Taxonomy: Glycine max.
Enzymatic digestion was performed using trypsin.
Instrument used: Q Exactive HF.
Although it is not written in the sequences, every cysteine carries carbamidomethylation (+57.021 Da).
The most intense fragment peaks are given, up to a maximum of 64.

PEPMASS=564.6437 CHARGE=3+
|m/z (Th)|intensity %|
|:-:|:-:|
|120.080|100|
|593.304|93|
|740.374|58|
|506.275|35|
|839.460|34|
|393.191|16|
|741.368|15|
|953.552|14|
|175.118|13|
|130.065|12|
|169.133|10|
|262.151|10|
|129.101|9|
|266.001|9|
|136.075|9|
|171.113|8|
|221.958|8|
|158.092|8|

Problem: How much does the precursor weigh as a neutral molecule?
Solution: 1690.909 Da. Working: subtract the proton mass 1.00728 from the m/z, then multiply by 3.

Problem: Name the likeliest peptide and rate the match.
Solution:
1. KTNPVVAEIFSLMSR (prob. 99%)

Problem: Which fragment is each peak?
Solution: Imm-F = 120.080; y5 = 593.304; y6 = 740.374; y4 = 506.275; b8 = 839.460; y3 = 393.191; y1 = 175.118; y2 = 262.151; int(VA) = 171.113; y1-NH3 = 158.092

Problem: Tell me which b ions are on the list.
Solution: b8.